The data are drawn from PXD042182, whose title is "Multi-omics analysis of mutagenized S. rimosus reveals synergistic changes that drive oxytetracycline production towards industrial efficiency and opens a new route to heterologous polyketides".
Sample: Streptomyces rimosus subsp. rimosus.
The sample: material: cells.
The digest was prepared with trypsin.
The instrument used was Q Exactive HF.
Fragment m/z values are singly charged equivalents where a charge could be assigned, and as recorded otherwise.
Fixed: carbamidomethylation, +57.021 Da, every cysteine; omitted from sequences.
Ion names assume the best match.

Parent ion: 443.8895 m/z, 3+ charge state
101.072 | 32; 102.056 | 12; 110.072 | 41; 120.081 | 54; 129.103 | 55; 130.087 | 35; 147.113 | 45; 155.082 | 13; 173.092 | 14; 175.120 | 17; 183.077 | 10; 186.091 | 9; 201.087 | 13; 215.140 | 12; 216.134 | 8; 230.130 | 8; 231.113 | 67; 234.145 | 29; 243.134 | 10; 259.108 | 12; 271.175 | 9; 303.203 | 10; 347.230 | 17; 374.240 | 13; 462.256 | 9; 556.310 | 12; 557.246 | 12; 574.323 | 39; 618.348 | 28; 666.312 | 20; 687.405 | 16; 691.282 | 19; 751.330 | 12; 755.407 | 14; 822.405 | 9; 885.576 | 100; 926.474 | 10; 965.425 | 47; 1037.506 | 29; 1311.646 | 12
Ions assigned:
| m/z | ion |
|---|---|
| 147.113 | y_1 +K |
| 234.145 | y_2 +S |
| 347.230 | y_3 +L |
| 462.256 | y_4 +D |
| 618.348 | y_6 +GV |
| 755.407 | y_7 +H |
| 926.474 | y_9 +NG |
| 129.103 | y_1-H2O |
| 130.087 | y_1-NH3 |
| 216.134 | y_2-H2O |
| 1037.506 | y_10-NH3 |
| 259.108 | b_2-NH3 |
| 557.246 | b_5-H2O |
| 751.330 | b_7-H2O |
| 965.425 | b_9-H2O |
| 101.072 | a_1 |
| 110.072 | H immonium |
| 120.081 | F immonium |
Possible identities:
1. QFQNGHGVDLSK (99%)
Chemical formula: C57H88N18O19 | Monoisotopic mass: 1328.6473 Da | Precursor error: -0.5 ppm | Share of listed intensity explained: 53% | Bonds covered: 7 of 11 | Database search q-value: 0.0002 | Protein match: Chaperone protein DnaK (dnaK1, A0ABY3Z805) | Species: Streptomyces rimosus | Measured neutral mass: 1328.647 Da